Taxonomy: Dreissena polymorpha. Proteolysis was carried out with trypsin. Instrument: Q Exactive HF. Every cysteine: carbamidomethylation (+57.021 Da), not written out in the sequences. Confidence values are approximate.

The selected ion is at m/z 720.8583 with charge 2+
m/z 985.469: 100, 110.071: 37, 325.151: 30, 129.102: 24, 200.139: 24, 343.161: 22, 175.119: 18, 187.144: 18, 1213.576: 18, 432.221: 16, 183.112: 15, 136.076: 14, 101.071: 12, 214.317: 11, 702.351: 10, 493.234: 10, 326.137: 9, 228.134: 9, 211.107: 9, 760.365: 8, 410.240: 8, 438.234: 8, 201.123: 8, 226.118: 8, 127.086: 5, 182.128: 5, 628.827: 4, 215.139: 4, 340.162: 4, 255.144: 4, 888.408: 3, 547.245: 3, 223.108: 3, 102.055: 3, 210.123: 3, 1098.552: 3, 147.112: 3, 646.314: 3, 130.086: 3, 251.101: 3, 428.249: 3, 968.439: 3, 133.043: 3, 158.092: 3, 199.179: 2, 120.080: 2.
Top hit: QVDIPQNVDQER (99%)
PTMs: none
Elemental formula: C59H97N19O23
Error: +1.1 ppm
Intensity explained: 64%
Cleavages seen: 9 of 11
Protein match: SHSP domain-containing protein (DPMN_007994, A0A9D4RWX0)
Protein positions: 132-143
Order not shown by the fragments: Q1-V2, Q10-E11
Fragment matches:
101.071	a1
102.055	immonium E
158.092	y1-NH3
175.119	y1
200.139	a2
210.123	b2-H2O
211.107	b2-NH3
226.118	int(PQ)
228.134	b2
325.151	b3-H2O
326.137	b3-NH3
340.162	int(PQN)
343.161	b3
432.221	y3
438.234	b4-H2O
493.234	y8++
547.245	y4
646.314	y5
760.365	y6
888.408	y7
968.439	y8-NH3
985.469	y8
1098.552	y9
1213.576	y10